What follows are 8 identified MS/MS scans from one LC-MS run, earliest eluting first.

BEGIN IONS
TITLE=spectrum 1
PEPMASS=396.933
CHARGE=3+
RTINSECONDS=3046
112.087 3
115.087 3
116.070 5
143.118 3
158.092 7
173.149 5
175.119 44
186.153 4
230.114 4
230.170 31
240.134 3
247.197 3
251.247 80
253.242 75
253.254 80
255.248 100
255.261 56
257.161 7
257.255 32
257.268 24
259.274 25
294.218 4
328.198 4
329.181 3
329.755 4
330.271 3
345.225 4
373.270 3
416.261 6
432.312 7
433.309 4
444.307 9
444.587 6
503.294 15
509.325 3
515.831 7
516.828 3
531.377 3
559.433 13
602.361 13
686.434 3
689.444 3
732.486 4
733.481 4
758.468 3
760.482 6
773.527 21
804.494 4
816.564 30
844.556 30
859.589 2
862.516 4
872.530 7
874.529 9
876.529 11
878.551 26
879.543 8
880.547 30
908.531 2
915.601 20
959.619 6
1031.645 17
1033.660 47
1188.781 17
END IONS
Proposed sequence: [TMT6plex]-K[TMT6plex]VSAAVR [very strong, 99%]
Cleavages seen: 6 of 6; Protein's organism: Mytilus galloprovincialis; Order not fixed by the main ion series: none
Peak assignments: [(175.12, "y1"), (345.23, "y3"), (416.26, "y4"), (503.29, "y5"), (602.36, "y6"), (294.22, "b1^2"), (773.53, "b3"), (915.60, "b5"), (158.09, "y1-NH3"), (257.16, "y2-NH3"), (328.20, "y3-NH3"), (559.43, "a1"), (1188.78, "precursor"), (112.09, "imm(R-NH3)"), (230.17, "tag ion")]

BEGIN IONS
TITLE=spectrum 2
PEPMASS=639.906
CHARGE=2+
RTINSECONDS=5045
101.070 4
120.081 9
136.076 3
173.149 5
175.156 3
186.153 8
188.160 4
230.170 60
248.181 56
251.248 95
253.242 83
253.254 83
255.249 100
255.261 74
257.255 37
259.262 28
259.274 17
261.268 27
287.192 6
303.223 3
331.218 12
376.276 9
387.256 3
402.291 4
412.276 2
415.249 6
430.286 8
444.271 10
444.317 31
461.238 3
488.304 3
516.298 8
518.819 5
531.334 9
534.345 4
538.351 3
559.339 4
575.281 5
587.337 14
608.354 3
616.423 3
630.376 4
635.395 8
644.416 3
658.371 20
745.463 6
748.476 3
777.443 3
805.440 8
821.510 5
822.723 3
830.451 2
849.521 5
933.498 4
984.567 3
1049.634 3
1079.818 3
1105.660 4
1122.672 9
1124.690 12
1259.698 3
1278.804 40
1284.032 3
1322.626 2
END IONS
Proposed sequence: [TMT6plex]-TVTITGTK[TMT6plex] [strong, 90%]
Cleavages seen: 6 of 7; Order not fixed by the main ion series: G6-T7
Peak assignments: [(376.28, "y1"), (534.35, "y3"), (635.40, "y4"), (748.48, "y5"), (849.52, "y6"), (331.22, "b1"), (430.29, "b2"), (531.33, "b3"), (644.42, "b4"), (745.46, "b5"), (412.28, "b2-H2O"), (303.22, "a1"), (402.29, "a2"), (616.42, "a4"), (1278.80, "precursor"), (230.17, "tag ion")]

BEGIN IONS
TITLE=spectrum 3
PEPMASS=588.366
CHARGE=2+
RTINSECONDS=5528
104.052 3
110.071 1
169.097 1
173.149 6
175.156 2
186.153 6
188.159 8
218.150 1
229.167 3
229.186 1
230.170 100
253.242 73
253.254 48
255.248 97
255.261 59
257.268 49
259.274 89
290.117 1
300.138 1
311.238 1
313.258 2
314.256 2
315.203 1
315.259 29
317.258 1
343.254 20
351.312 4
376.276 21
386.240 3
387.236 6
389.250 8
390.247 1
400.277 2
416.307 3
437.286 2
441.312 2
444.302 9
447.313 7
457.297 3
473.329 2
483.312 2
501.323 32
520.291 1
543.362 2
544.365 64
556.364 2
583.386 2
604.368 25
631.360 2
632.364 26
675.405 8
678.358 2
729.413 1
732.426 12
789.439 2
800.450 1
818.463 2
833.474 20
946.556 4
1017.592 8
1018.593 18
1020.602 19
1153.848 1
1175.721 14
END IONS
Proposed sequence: [TMT6plex]-ITGMPAK[TMT6plex] [very strong, 99%]
Cleavages seen: 6 of 6; Protein's organism: Mytilus galloprovincialis; Order not fixed by the main ion series: none
Peak assignments: [(376.28, "y1"), (447.31, "y2"), (544.37, "y3"), (675.41, "y4"), (732.43, "y5"), (833.47, "y6"), (343.25, "b1"), (444.30, "b2"), (501.32, "b3"), (632.36, "b4"), (729.41, "b5"), (800.45, "b6"), (483.31, "b3-H2O"), (315.26, "a1"), (416.31, "a2"), (473.33, "a3"), (604.37, "a4"), (1175.72, "precursor"), (290.12, "internal TGM"), (300.14, "internal MPA"), (104.05, "imm(M)"), (230.17, "tag ion")]

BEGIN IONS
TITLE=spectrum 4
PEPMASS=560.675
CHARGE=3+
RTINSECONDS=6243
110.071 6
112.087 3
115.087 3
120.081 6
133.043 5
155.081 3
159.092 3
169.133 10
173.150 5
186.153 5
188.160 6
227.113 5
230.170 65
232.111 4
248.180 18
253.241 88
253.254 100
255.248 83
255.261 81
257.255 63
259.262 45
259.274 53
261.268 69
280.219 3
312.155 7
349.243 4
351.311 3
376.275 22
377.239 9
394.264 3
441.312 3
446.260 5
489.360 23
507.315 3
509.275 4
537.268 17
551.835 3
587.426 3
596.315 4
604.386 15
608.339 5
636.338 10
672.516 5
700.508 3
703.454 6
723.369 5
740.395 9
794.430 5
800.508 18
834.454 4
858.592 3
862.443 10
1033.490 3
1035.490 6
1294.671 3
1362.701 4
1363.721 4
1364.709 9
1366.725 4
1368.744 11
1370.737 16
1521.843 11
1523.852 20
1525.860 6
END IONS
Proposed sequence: [TMT6plex]-K[TMT6plex]LWSEAMK[TMT6plex] [strong, 90%]
Cleavages seen: 6 of 7; Protein's organism: Mytilus galloprovincialis; Order not fixed by the main ion series: S4-E5
Peak assignments: [(376.28, "y1"), (507.32, "y2"), (794.43, "y5"), (587.43, "b1"), (700.51, "b2"), (551.84, "b5^2"), (672.52, "a2"), (858.59, "a3"), (159.09, "imm(W)"), (230.17, "tag ion")]
Probable second peptide in the scan: [TMT6plex]-FC[Carbamidomethyl]VSRPVDLK[TMT6plex] (3+, m/z 560.33): y2 489.36, b2 537.27, y3 604.39, b3 636.34, y4 703.45, b4 723.37, y5 800.51

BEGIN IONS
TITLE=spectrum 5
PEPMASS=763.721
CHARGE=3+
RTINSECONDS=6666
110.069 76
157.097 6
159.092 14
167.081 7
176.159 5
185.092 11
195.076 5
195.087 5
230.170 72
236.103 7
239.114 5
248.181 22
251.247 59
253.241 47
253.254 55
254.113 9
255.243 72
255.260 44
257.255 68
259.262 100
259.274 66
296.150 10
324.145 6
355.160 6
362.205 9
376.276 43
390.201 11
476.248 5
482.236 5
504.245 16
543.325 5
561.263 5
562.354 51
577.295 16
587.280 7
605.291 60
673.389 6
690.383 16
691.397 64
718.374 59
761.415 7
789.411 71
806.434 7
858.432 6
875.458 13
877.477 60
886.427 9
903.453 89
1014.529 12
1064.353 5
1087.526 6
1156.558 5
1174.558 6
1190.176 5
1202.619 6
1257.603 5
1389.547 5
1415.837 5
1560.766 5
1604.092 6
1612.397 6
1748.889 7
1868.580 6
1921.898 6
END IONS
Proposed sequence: [TMT6plex]-C[Carbamidomethyl]NTLANPSSTHWEWK[TMT6plex] [very strong, 99%]
Cleavages seen: 12 of 14; Protein's organism: Mytilus galloprovincialis; Order not fixed by the main ion series: P7-S8, S9-T10
Peak assignments: [(376.28, "y1"), (562.35, "y2"), (691.40, "y3"), (877.48, "y4"), (1014.53, "y5"), (1202.62, "y7"), (390.20, "b1"), (504.25, "b2"), (605.29, "b3"), (718.37, "b4"), (789.41, "b5"), (903.45, "b6"), (673.39, "y3-H2O"), (587.28, "b3-H2O"), (886.43, "b6-NH3"), (1156.56, "b9-H2O"), (1257.60, "b10-H2O"), (362.21, "a1"), (476.25, "a2"), (577.30, "a3"), (690.38, "a4"), (761.42, "a5"), (875.46, "a6"), (157.10, "internal PS-CO"), (167.08, "internal PS-H2O"), (185.09, "internal PS"), (239.11, "internal TH"), (296.15, "internal HW-CO"), (324.15, "internal HW"), (110.07, "imm(H)"), (159.09, "imm(W)"), (230.17, "tag ion")]

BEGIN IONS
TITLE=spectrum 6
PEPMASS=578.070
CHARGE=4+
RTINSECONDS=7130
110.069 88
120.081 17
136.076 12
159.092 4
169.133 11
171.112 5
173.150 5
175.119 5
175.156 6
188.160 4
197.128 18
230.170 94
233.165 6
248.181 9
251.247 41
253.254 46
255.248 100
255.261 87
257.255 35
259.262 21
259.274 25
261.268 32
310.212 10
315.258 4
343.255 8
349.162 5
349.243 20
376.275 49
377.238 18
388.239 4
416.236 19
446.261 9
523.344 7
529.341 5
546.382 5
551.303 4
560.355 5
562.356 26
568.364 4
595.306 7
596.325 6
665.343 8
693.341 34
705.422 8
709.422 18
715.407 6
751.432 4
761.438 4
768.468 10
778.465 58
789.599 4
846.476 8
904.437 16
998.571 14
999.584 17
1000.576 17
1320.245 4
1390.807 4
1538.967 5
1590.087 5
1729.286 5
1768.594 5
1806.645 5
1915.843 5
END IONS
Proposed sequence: [TMT6plex]-GEYNPNHPVILHFWK[TMT6plex] [very strong, 99%]
Cleavages seen: 7 of 14; Protein's organism: Mytilus galloprovincialis; Order not fixed by the main ion series: G1-E2, Y3-N4, P5-N6, H7-L11
Peak assignments: [(376.28, "y1"), (562.36, "y2"), (709.42, "y3"), (846.48, "y4"), (416.24, "b2"), (693.34, "b4"), (904.44, "b6"), (388.24, "a2"), (551.30, "a3"), (665.34, "a4"), (310.21, "internal PVI"), (349.16, "internal PNH"), (560.36, "internal PVILH"), (110.07, "imm(H)"), (120.08, "imm(F)"), (136.08, "imm(Y)"), (159.09, "imm(W)"), (230.17, "tag ion")]

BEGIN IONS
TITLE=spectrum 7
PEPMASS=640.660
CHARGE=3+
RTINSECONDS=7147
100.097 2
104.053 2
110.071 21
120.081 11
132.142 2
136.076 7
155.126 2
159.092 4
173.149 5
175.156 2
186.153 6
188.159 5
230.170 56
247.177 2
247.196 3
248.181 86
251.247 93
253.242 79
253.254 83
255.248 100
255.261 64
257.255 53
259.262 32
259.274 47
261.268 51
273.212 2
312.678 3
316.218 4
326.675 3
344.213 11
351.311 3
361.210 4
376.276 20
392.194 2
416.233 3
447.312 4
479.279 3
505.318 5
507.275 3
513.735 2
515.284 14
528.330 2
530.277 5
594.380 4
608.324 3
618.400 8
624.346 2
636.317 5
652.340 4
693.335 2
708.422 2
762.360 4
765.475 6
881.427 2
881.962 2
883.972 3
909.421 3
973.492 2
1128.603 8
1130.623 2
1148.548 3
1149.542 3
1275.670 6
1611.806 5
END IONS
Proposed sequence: [TMT6plex]-MPGHMGADWNFAK[TMT6plex] [strong, 90%]
Cleavages seen: 9 of 12; Protein's organism: Mytilus galloprovincialis; Order not fixed by the main ion series: P2-G3, G6-D8
Peak assignments: [(376.28, "y1"), (447.31, "y2"), (594.38, "y3"), (708.42, "y4"), (361.21, "b1"), (515.28, "b3"), (652.34, "b4"), (326.68, "b4^2"), (392.19, "b5^2"), (513.74, "b8^2"), (624.35, "a4"), (104.05, "imm(M)"), (110.07, "imm(H)"), (120.08, "imm(F)"), (159.09, "imm(W)"), (230.17, "tag ion")]

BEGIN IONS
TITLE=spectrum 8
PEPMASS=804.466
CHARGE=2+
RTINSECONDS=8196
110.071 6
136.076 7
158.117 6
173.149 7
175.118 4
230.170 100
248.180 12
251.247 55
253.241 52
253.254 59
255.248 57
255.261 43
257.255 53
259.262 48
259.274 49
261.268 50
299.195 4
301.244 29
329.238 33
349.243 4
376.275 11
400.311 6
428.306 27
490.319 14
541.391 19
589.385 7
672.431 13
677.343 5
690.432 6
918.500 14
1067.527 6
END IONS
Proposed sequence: [TMT6plex]-VVLMMDTVNK[TMT6plex] [very strong, 99%]
Cleavages seen: 8 of 9; Protein's organism: Mytilus galloprovincialis; Order not fixed by the main ion series: M5-D6
Peak assignments: [(376.28, "y1"), (490.32, "y2"), (589.39, "y3"), (690.43, "y4"), (329.24, "b1"), (428.31, "b2"), (541.39, "b3"), (672.43, "b4"), (918.50, "b6"), (301.24, "a1"), (400.31, "a2"), (230.17, "tag ion")]

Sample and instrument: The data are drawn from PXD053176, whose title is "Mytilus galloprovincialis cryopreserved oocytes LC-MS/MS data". organism=Mytilus galloprovincialis. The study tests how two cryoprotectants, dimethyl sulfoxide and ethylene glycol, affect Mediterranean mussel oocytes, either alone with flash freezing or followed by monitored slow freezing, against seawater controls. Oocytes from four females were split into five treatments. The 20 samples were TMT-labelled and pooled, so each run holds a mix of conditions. Sample conditions: material: oocytes; multiplexed conditions: seawater control, DMSO 1.5 M, ethylene glycol 1.5 M, each cryoprotectant with flash freezing or monitored slow freezing; fraction: 7. Digest: trypsin. What were the spectra measured on? LTQ Orbitrap Elite.